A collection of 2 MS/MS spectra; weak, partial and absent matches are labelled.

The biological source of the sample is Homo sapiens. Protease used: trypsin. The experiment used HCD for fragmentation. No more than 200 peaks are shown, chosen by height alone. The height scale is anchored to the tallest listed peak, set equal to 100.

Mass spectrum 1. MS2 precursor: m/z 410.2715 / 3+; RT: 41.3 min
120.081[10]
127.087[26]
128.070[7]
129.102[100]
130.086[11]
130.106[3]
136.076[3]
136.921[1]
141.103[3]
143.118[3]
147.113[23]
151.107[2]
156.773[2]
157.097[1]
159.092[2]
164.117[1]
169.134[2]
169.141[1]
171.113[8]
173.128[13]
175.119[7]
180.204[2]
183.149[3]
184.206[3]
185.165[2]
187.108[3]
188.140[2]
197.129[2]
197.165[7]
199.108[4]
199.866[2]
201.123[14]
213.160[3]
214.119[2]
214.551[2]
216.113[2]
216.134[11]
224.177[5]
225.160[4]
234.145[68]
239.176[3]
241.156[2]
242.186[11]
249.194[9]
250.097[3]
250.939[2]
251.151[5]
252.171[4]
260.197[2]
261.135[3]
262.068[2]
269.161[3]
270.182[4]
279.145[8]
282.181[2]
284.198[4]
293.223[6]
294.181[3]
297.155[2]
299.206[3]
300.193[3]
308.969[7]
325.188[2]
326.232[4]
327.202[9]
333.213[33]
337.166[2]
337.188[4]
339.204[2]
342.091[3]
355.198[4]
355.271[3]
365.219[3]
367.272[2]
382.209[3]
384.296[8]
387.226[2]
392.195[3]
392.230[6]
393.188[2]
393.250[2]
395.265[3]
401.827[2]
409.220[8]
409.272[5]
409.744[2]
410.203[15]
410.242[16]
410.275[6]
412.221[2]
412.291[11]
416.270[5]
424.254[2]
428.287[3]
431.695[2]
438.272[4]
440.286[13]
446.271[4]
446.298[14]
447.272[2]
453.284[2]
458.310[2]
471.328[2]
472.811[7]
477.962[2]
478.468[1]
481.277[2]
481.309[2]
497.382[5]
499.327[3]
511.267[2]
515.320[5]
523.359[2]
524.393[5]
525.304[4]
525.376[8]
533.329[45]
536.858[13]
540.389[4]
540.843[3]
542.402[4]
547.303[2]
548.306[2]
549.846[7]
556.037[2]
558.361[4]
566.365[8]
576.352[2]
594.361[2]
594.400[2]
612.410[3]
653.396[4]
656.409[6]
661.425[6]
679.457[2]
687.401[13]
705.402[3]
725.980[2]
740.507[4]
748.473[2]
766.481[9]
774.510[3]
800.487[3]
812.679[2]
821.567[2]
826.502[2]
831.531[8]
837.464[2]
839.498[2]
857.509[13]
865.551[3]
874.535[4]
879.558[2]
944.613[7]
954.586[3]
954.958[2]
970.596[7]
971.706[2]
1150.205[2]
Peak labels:
147.113 y1 +K
234.145 y2 +S
333.213 y3 +V
446.298 y4 +L
533.329 y5 +S
661.425 y6 +K
774.510 y7 +L
831.531 y8 +G
416.270 y8^2
944.613 y9 +L
472.811 y9^2
536.858 y10^2 +K
157.097 b1 +[Carbamyl]-I
130.086 y1-NH3
216.134 y2-H2O
428.287 y4-H2O
515.320 y5-H2O
438.272 b4-NH3
679.457 b6-NH3
766.481 b7-NH3
440.286 b8-NH3^2
129.102 a1
143.118 int. LG-CO
171.113 int. LG
173.128 int. SL-CO
185.165 int. LV-CO
187.108 int. VS
201.123 int. SL
213.160 int. LV
242.186 int. KL
282.181 int. SLV-H2O
284.198 int. LGL
299.206 int. KLG
300.193 int. SLV
387.226 int. SLVS
412.291 int. KLGL
130.106 a1+i
What it could be:
* [Carbamyl]-IKLGLKSLVSK [70%]
* [Carbamyl]-IKLGIKSLVSK [25%]
Observed mass: 1227.793 Da

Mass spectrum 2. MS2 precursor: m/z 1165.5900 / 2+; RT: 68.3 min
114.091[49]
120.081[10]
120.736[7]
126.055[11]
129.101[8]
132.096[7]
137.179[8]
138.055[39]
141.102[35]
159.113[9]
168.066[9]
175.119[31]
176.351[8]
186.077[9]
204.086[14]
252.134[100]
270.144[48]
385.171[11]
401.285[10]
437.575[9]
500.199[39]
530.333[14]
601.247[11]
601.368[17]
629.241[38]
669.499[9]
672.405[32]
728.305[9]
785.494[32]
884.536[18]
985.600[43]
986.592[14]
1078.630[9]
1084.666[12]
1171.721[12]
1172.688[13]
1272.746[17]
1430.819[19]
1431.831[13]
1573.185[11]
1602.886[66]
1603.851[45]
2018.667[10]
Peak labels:
175.119 y1 +R
401.285 y3 +LL
530.333 y4 +E
601.368 y5 +A
672.405 y6 +A
785.494 y7 +L
985.600 y9 +TV
1084.666 y10 +V
1171.721 y11 +S
1272.746 y12 +T
1430.819 y14 +GT
1602.886 y16 +GD
270.144 b2 +[Acetyl]-VQ
385.171 b3 +D
500.199 b4 +D
629.241 b5 +E
728.305 b6 +V
252.134 b2-H2O
114.091 a1
601.247 a5
1431.831 y14+i
What it could be:
* [Acetyl]-VQDDEVGDGTTSVTVLAAELLR [99%]
Modified residues: acetylation on the N-terminus; Bond coverage: 16 of 21; Observed mass: 2329.165 Da